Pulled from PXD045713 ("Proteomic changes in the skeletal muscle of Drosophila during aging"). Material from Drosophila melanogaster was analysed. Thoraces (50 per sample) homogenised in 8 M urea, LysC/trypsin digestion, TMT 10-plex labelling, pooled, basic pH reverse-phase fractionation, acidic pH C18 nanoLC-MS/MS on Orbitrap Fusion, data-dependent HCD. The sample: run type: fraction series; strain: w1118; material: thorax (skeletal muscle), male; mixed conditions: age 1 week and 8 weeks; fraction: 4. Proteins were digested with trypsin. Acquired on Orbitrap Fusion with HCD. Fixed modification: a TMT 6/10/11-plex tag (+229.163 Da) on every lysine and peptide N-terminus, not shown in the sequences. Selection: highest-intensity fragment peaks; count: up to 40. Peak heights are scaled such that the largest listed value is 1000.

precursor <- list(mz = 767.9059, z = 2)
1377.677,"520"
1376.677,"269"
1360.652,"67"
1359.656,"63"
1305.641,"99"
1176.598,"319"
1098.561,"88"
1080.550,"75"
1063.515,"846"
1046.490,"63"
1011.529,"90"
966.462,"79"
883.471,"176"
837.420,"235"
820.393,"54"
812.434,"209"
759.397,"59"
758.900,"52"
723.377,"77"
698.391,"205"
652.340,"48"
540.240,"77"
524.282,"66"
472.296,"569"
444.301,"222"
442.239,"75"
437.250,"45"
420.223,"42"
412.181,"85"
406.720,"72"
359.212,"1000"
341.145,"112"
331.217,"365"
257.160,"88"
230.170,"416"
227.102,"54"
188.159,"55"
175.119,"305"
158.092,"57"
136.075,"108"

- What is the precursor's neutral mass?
  A neutral mass of 1533.797 Da follows from (m/z − 1.00728) × 2.

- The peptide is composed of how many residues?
  The peptide is 11 residues long.

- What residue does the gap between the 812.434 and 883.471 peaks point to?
  With a residue mass of 71.037, alanine (A) matches the gap of 71.037.

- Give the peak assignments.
  175.119 = y1; 437.250 = y3; 524.282 = y4; 652.340 = y5; 723.377 = y6; 837.420 = y7; 966.462 = y8; 1063.515 = y9; 1176.598 = y10; 359.212 = b1; 472.296 = b2; 698.391 = b4; 812.434 = b5; 883.471 = b6; 1011.529 = b7; 1098.561 = b8; 158.092 = y1-NH3; 257.160 = y2-NH3; 420.223 = y3-NH3; 820.393 = y7-NH3; 1046.490 = y9-NH3; 1080.550 = b8-H2O; 331.217 = a1; 444.301 = a2; 758.900 = prec-H2O++; 759.397 = prec-NH3++; 227.102 = internal PE; 341.145 = internal PEN; 412.181 = internal PENA; 540.240 = internal PENAQ; 136.075 = imm. Y; 230.170 = tag ion

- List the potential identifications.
  ELPENAQSYVR 99%

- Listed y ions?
  y1, y3, y4, y5, y6, y7, y8, y9 and y10.

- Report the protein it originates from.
  Adenylosuccinate synthetase (Adss, Q9Y0Y2), residues 411 to 421; the same sequence is also encoded elsewhere (other genes: 1).

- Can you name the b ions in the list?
  b1, b2, b4, b5, b6, b7 and b8.